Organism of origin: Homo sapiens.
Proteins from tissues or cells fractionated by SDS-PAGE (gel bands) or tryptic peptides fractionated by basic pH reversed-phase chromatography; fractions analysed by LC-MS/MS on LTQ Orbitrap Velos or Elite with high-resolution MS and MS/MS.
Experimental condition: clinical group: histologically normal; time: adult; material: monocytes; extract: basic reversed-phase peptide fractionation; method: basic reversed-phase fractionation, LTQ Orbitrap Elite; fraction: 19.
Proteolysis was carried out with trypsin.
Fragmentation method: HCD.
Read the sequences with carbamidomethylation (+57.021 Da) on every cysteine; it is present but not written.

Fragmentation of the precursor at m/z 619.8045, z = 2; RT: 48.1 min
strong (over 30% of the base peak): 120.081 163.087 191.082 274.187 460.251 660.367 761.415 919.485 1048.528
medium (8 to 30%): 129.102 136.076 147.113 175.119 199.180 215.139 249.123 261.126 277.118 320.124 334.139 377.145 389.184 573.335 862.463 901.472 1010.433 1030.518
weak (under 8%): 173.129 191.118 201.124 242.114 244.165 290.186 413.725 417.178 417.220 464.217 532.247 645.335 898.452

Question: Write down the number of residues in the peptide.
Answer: 11 residues long.

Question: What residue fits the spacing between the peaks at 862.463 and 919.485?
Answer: The gap amounts to 57.022; the matching residue is glycine (G) at residue mass 57.021.

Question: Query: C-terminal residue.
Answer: Arginine, written R.

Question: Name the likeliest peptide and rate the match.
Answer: (+43.01)-FEGTTSLGEVR (near certain, 99%)

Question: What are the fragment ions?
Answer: 120.081: imm(F), 163.087: a1, 173.129: int(SL-CO), 175.119: y1, 191.082: b1, 201.124: int(SL), 274.187: y2, 320.124: b2, 377.145: b3, 460.251: y4, 573.335: y5, 660.367: y6, 761.415: y7, 862.463: y8, 901.472: y9-H2O, 919.485: y9, 1030.518: y10-H2O, 1048.528: y10

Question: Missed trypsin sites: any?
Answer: No.